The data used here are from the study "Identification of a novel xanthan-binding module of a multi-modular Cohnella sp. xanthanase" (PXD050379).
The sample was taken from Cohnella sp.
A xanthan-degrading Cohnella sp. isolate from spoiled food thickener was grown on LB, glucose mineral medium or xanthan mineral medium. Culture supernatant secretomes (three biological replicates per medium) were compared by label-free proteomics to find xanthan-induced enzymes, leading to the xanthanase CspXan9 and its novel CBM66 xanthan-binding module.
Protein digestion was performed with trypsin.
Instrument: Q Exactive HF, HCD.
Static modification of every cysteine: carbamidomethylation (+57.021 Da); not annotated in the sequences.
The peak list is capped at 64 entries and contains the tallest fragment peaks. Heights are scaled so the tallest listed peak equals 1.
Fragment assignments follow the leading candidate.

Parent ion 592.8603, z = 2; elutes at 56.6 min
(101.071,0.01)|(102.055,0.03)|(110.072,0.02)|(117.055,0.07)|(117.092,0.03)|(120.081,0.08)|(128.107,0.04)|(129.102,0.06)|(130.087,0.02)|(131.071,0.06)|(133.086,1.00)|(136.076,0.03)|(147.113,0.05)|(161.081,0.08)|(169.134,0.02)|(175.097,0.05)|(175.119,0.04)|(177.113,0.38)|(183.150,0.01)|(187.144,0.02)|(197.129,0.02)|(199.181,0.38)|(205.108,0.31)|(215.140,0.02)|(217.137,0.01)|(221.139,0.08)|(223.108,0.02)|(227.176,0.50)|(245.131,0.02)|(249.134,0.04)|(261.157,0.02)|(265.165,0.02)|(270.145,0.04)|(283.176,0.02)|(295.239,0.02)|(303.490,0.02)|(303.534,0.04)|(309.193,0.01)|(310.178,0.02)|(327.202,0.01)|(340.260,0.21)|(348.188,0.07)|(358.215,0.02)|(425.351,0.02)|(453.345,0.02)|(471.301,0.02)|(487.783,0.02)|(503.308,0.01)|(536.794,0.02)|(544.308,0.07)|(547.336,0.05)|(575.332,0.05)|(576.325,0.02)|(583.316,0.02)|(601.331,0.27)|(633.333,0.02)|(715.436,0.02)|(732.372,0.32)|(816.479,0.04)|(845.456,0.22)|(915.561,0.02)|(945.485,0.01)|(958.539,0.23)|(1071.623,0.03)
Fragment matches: 227.176 (b(2)) | 199.181 (a(2)) | 732.372 (y(8)) | 601.331 (y(7)) | 958.539 (y(10)) | 845.456 (y(9)) | 340.260 (b(3)) | 544.308 (y(6)) | 348.188 (y(4)) | 129.102 (y(1)-H2O) | 147.113 (y(1)) | 1071.623 (y(11)) | 130.087 (y(1)-NH3) | 453.345 (b(4)) | 261.157 (y(3)) | 358.215 (LLM internal) | 583.316 (y(7)-H2O) | 471.301 (LLLM internal) | 245.131 (LM internal) | 425.351 (a(4)) | 197.129 (PV internal) | 169.134 (PV-CO internal) | 217.137 (LM-CO internal)
Best match: ILLLMGPVSGGK, 0.99
PTMs: none
Formula: C54H97N13O14S
Theoretical neutral mass: 1183.6999 Da
Precursor mass error: +5.2 ppm
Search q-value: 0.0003
Observed mass: 1183.706 Da
Order not shown by the fragments: P7-V8